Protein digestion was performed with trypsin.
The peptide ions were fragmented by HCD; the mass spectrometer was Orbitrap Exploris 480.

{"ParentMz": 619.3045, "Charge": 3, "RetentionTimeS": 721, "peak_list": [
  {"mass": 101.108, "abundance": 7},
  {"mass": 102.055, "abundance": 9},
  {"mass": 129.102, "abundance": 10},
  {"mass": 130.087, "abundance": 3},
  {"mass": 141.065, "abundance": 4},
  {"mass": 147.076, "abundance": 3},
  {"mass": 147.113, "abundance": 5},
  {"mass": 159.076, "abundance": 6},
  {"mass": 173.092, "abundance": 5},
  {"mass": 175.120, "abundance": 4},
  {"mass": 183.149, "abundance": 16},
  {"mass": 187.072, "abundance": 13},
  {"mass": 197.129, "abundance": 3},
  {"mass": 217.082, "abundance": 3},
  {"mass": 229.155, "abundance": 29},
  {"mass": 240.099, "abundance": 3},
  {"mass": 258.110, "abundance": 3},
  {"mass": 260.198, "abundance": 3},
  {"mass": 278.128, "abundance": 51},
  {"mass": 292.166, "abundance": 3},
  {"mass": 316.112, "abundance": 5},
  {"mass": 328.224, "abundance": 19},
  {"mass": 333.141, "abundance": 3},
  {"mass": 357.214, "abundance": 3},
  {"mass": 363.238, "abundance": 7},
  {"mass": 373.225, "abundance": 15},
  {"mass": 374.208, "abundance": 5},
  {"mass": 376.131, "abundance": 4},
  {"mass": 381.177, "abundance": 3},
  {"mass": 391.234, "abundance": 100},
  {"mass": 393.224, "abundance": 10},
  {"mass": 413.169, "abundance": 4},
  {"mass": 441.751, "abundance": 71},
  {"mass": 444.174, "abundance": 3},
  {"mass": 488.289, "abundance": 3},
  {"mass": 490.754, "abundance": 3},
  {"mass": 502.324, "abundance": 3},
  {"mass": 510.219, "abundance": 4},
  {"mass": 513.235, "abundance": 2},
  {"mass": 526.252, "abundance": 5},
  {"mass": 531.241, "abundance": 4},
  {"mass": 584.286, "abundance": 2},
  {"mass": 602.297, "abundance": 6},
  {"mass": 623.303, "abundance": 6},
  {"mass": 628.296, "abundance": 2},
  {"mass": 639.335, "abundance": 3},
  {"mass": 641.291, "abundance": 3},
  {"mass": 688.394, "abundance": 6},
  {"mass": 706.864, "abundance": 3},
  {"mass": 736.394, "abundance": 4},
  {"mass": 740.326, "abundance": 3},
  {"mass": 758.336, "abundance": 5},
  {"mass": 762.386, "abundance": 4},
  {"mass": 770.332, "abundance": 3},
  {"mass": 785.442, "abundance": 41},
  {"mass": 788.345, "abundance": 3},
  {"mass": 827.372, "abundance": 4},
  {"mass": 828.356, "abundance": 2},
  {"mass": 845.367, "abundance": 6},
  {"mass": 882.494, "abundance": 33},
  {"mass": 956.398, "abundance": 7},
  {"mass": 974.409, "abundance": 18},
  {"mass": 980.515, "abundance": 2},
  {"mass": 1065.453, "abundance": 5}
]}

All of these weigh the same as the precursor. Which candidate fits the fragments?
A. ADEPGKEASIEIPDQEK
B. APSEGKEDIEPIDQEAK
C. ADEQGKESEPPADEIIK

Candidate C, ADEQGKESEPPADEIIK. Matching the b and y ions to the spectrum gives 4 for A, 1 for B and 15 for C.

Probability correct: 0.99
Matched peaks: Imm-K at 101.108, Imm-E at 102.055, y1-H2O at 129.102, y1-NH3 at 130.087, y1 at 147.113, a2 at 159.076, b2 at 187.072, y2 at 260.198, b3 at 316.112, int(PPAD) at 381.177, y7++ at 393.224, int(PADE) at 413.169, y8++ at 441.751, b4 at 444.174, y4 at 502.324, int(PPADE) at 510.219, int(PADEI) at 526.252, int(PPADEI) at 623.303, int(PADEII) at 639.335, y6 at 688.394, y13++ at 706.864, b7-H2O at 740.326, b7 at 758.336, y14-NH3++ at 762.386, y7 at 785.442, b8 at 845.367, y8 at 882.494, b9-H2O at 956.398, b9 at 974.409